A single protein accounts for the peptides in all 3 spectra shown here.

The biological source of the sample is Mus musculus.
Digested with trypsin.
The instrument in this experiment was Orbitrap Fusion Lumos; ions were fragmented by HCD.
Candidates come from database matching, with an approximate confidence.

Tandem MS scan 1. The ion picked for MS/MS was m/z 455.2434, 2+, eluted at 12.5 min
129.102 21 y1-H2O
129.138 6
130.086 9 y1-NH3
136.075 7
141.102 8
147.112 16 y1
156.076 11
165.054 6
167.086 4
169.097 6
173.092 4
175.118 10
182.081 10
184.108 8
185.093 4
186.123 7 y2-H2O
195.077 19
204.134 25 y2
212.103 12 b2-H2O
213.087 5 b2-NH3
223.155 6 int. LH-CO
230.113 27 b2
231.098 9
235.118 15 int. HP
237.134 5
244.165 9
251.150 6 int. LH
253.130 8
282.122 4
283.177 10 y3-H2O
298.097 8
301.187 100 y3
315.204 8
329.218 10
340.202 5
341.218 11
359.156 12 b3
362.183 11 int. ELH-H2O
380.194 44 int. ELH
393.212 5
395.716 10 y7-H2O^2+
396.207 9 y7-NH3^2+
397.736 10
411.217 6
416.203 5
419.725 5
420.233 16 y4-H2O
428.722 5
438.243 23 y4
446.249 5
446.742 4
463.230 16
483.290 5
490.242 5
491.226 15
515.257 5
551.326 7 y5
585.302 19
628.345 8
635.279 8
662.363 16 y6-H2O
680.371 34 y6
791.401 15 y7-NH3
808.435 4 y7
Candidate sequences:
- TQELHPGK [confident]

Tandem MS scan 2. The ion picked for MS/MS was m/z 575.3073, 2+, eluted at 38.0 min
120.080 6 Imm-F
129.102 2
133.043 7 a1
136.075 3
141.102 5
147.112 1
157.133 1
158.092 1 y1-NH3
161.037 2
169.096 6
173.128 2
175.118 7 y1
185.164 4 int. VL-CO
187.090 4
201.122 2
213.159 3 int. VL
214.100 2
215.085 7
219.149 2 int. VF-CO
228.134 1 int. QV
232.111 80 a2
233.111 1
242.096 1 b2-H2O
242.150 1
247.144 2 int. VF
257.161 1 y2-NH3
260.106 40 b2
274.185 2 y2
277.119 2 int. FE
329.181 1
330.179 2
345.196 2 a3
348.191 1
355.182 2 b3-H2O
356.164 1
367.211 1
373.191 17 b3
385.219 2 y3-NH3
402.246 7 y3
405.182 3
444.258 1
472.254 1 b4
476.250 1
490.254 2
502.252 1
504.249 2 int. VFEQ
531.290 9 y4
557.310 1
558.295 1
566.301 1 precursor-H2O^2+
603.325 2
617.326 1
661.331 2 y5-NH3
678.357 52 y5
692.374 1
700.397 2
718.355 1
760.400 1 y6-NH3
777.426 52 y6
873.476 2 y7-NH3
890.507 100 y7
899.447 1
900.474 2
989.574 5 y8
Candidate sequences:
- C(cam)VLVFEQVR [confident]

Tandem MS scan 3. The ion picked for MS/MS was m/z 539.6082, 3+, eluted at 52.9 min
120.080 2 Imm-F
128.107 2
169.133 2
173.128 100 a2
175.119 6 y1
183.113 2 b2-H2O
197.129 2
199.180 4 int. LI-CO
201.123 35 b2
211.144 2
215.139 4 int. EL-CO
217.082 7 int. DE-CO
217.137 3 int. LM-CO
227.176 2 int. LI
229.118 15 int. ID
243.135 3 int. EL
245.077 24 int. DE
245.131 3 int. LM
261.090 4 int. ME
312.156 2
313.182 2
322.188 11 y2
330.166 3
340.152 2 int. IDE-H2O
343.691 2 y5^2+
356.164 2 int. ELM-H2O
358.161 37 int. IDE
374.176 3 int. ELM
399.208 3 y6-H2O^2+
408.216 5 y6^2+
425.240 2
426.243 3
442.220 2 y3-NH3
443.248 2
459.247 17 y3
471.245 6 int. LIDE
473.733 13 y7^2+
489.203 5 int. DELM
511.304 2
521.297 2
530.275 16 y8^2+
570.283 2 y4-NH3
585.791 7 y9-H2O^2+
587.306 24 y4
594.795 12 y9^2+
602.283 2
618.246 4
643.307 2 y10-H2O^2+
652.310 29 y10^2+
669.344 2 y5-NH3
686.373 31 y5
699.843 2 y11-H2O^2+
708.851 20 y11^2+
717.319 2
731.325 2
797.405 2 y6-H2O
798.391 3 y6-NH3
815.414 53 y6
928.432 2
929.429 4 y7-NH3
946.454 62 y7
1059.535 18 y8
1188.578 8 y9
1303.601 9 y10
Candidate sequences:
- SLIDELMEVQHFR [confident]

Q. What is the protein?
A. Sterol O-acyltransferase 2 (Soat2, O88908).

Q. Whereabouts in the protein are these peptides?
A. TQELHPGK (92-99), SLIDELMEVQHFR (108-120), CVLVFEQVR (233-241).

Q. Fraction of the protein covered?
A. They cover 6% of the protein, 30 of its 525 residues.